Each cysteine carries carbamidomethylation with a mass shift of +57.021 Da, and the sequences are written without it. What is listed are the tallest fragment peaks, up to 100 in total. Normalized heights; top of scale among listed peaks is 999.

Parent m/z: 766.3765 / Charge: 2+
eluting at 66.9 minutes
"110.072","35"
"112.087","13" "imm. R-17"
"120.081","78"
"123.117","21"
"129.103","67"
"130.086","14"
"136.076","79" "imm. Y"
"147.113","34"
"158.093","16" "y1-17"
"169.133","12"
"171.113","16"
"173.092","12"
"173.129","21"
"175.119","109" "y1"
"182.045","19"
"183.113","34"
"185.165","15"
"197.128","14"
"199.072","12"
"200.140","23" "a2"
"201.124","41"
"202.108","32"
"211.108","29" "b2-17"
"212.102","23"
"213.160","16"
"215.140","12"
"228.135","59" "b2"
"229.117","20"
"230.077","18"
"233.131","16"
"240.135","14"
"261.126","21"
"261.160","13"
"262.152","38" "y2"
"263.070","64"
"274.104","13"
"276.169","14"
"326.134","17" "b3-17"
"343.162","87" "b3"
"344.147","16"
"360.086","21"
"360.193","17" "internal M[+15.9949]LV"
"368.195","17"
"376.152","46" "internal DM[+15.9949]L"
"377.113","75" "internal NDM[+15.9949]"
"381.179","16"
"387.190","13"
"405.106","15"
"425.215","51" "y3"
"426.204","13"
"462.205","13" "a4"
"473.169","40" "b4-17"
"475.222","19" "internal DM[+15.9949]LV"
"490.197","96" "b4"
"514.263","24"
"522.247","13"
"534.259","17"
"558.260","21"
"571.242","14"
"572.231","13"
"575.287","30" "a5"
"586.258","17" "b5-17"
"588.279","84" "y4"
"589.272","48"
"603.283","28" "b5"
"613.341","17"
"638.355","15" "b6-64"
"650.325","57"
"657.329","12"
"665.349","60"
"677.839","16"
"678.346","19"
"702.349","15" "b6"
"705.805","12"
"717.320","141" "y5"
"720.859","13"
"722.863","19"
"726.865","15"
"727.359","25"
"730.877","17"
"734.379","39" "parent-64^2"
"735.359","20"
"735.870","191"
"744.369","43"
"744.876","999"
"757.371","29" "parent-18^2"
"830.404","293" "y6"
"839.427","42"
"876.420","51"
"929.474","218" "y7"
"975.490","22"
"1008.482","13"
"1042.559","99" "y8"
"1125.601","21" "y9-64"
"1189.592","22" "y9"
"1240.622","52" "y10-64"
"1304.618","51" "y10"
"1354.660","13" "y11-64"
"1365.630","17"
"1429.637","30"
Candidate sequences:
- INDM[+15.9949]LVIEYYSR - very strong
Modifications: oxidation on M4
Elemental formula: C68H106N16O22S
Error: -0.3 ppm
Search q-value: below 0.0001
From protein: Small ribosomal subunit protein uS4c (rps4, D1J700)
Residues: 191-202
Measured neutral mass: 1530.738 Da
Order taken from the database: I1-N2

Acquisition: Taxon: Ectocarpus siliculosus. The sample: strain: Ec32; material: histones from isolated nuclei; extract: acid-extracted histones, SDS-PAGE gel band, protease digest. Proteolytic enzyme: trypsin. The measurements used Q Exactive HF-X as the mass spectrometer and HCD for fragmentation.